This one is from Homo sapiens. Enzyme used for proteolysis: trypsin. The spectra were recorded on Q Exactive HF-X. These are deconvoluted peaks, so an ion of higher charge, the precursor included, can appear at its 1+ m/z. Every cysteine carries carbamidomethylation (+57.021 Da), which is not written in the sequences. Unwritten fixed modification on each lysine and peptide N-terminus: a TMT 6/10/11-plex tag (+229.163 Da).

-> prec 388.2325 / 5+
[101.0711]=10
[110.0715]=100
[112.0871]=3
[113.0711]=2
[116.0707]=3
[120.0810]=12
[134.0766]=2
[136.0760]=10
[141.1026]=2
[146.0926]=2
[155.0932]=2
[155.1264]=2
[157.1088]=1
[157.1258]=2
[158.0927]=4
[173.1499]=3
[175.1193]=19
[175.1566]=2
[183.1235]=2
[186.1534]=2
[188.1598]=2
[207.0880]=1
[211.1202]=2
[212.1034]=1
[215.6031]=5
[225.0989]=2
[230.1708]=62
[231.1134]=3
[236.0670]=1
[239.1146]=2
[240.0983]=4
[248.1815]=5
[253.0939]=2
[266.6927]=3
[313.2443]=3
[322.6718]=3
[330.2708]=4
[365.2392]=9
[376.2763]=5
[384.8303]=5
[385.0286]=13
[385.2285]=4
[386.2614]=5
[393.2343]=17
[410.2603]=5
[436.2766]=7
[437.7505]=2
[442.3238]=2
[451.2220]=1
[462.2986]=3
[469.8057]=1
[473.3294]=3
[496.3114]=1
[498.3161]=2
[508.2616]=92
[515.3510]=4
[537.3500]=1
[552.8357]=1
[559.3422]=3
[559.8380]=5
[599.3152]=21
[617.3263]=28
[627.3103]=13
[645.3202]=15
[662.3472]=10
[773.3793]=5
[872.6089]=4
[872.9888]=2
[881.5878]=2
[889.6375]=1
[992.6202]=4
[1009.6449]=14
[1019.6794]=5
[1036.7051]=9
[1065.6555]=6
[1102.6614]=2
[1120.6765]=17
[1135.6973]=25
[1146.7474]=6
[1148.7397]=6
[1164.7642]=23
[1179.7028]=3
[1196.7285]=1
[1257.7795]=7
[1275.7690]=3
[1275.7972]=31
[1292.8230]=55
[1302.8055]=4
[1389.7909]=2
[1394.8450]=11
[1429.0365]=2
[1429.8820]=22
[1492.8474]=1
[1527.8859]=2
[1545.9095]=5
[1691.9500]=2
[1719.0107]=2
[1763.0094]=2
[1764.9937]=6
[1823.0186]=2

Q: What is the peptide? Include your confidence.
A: {"YDHQQFKKR": "99%"}

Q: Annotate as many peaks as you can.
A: Imm-Q 101.0711 | Imm-H 110.0715 | Imm-R-NH3 112.0871 | Imm-F 120.0810 | Imm-Y 136.0760 | y1-H2O 157.1088 | y1-NH3 158.0927 | y1 175.1193 | int. DH-CO 225.0989 | tag ion 230.1708 | int. DH 253.0939 | y2^2+ 266.6927 | a1 365.2392 | prec-NH3^5+ 384.8303 | b1 393.2343 | b5^2+ 451.2220 | b2 508.2616 | y2-NH3 515.3510 | a3 617.3263 | b3-H2O 627.3103 | b3 645.3202 | b4 773.3793 | y3-NH3 872.6089 | y3 889.6375 | y4-NH3 1019.6794 | y4 1036.7051 | y5 1164.7642 | y6-NH3 1275.7972 | y6 1292.8230 | y7 1429.8820 | y8-NH3 1527.8859 | b8 1763.0094

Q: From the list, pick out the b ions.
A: b1, b2, b3, b4, b5 and b8.

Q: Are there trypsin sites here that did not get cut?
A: Yes: after K7 and K8 (2 in all).

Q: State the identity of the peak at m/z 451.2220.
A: At m/z 451.2220 the ion is b5^2+, which denotes the first 5 residues (YDHQQ), charge 2+.

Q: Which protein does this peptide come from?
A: DNA methyltransferase 1-associated protein 1 (DMAP1, Q9NPF5), residues 178 to 186.